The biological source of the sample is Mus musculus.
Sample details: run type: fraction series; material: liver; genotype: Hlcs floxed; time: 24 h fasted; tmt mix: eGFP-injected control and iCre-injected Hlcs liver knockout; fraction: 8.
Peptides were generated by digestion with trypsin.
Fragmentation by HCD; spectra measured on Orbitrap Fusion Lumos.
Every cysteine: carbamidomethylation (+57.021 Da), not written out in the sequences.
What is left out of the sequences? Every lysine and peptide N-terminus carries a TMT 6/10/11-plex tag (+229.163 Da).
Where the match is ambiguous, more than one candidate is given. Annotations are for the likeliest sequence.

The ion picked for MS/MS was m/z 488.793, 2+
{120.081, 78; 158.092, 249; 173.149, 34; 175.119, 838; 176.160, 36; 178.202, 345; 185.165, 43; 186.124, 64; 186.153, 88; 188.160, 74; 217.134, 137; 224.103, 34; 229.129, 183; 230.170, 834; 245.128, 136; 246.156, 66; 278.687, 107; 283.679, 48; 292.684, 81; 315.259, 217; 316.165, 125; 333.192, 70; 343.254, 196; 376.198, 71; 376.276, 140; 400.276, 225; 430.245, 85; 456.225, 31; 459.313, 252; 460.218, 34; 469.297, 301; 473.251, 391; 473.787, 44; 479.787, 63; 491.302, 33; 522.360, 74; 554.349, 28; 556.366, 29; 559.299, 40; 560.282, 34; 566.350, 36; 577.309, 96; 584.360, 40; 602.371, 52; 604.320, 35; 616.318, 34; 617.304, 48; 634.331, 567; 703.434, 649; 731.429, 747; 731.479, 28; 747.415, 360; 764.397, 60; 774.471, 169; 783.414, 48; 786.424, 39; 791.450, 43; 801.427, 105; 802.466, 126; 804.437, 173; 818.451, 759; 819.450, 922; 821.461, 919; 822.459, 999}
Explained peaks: y(1) (175.119); y(2) (246.156); y(5) (577.309); y(6) (634.331); b(1) (343.254); b(2) (400.276); b(4) (584.360); b(5) (731.429); b(6) (802.466); y(1)-NH3 (158.092); y(2)-NH3 (229.129); y(3)-NH3 (376.198); y(4)-NH3 (473.251); y(5)-H2O (559.299); y(5)-NH3 (560.282); y(6)-H2O (616.318); y(6)-NH3 (617.304); b(3)-H2O (469.297); b(4)-H2O (566.350); a(1) (315.259); a(3) (459.313); a(4) (556.366); a(5) (703.434); a(6) (774.471); precursor-H2O 2+ (479.787); int PFA (316.165); Imm-F (120.081); whole tag (230.170)
Interpretation: LGSPFAR (confidence 95%)
Formula: C42[13C]4H74N11[15N]O11 | Intensity explained: 52% | Backbone bonds with an ion: 5 of 6 | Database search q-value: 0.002 | Source protein: Tetratricopeptide repeat protein 36 (Ttc36, Q8VBW8) | Species: Mus musculus